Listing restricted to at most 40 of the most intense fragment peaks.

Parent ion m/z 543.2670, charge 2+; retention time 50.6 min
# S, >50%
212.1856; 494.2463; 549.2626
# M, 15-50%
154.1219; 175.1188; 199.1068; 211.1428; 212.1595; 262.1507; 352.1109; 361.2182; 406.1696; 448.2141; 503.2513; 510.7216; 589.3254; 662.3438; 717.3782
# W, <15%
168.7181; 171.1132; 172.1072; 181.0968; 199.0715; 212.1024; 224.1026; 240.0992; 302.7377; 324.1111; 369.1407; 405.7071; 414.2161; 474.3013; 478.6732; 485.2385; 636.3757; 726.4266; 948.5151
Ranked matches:
  (-17.03)-QEQQDIVSR 0.99
Mods: cyclisation to pyroglutamate on the N-terminus
Formula: C44H72N14O18
Precursor mass error: +4.2 ppm
Cleavages seen: 6 of 8
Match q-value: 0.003
From protein: Cytochrome P450 (CHLRE_07g325000v5, A0A2K3DJB3)
Position in protein: 363-371
Organism: Chlamydomonas reinhardtii
Order not shown by the fragments: Q1-Q3
Identified fragments: y1 175.1188; y2 262.1507; b3-NH3 352.1109; y3 361.2182; b3 369.1407; y7-H2O^2 414.2161; y4 474.3013; y5 589.3254; y6 717.3782

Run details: Material from Chlamydomonas reinhardtii was analysed. The protease used was trypsin. Recorded with HCD fragmentation (instrument: Q Exactive HF).